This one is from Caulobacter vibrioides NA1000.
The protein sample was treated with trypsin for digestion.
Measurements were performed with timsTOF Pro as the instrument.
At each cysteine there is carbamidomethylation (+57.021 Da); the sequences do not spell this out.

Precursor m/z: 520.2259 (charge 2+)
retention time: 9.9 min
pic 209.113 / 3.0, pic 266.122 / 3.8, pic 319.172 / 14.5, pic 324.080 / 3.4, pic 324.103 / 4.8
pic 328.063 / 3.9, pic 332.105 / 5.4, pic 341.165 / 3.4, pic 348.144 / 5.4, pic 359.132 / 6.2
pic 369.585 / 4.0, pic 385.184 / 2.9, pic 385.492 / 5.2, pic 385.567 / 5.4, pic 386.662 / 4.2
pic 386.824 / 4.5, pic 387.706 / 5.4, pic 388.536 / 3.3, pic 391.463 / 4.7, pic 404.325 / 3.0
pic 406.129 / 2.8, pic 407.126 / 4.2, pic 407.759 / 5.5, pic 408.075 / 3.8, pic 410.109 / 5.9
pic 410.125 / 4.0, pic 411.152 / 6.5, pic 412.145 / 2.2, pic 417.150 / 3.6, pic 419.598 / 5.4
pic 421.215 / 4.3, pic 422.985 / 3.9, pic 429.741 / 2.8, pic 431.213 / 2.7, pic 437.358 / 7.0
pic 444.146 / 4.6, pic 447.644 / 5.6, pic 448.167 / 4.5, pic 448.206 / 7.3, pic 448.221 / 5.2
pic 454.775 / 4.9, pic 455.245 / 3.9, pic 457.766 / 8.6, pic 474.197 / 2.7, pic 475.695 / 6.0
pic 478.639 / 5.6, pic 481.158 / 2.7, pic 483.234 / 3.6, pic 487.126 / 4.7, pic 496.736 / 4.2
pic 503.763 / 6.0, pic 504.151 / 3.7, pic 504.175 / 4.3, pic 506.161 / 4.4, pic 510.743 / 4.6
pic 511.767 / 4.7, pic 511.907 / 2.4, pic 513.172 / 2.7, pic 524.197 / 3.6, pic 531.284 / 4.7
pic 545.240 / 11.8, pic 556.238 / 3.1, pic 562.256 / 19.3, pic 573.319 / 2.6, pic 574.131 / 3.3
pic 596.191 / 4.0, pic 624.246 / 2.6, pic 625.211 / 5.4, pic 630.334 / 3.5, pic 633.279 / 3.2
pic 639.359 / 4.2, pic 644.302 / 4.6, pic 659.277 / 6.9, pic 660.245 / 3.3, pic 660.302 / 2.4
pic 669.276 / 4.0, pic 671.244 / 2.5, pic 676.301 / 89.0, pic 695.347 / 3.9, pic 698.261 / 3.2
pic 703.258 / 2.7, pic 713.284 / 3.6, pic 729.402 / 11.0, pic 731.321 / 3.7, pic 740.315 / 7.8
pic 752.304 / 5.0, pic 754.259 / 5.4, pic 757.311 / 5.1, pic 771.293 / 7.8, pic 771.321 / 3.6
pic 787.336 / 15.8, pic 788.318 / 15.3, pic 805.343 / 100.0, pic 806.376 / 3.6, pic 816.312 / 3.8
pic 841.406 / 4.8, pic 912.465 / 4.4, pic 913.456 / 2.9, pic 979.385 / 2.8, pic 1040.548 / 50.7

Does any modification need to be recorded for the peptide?
The answer is no.

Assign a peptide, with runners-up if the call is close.
- AYENNESGR | 0.99

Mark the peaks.
mz,ion
319.172,y3
448.221,y4
475.695,y8-H2O++
545.240,y5-NH3
562.256,y5
659.277,y6-NH3
676.301,y6
703.258,b6-H2O
787.336,y7-H2O
788.318,y7-NH3
805.343,y7

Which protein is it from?
Biosynthetic peptidoglycan transglycosylase (mtgA, B8GYX9), residues 92 to 100.

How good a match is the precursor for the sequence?
The deviation from the calculated m/z of 520.2256 is +0.6 ppm.

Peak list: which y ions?
y3, y4, y5, y6 and y7.